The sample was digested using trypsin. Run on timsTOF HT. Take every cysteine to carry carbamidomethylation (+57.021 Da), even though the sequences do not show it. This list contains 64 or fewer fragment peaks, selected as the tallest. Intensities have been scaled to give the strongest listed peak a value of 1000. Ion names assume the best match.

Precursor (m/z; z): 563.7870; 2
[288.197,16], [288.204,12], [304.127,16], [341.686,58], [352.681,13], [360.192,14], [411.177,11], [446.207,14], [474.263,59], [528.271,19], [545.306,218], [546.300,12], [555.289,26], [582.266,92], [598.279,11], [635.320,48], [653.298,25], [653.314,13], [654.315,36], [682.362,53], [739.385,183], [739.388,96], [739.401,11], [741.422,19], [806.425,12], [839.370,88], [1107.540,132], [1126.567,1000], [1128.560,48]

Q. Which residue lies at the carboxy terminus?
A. Arginine, symbol R.

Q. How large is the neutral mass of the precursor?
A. Mass (neutral) 1125.559 Da, computed as (m/z − 1.00728) × 2.

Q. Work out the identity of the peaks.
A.
- y2+ +LR, 288.204
- y4+ +GE, 474.263
- y5+ +A, 545.306
- y6+ +H, 682.362
- y6++, 341.686
- y7+ +G, 739.385
- b5+, 582.266
- b6+ +A, 653.298
- b8+ +GE, 839.370
- y5-NH3+, 528.271
- b8-H2O++, 411.177
- a3+, 360.192
- p+, 1126.567

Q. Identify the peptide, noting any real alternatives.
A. {"[-17.0265]-QYIGHAGELR": 0.99}

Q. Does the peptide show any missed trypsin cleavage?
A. Zero missed sites.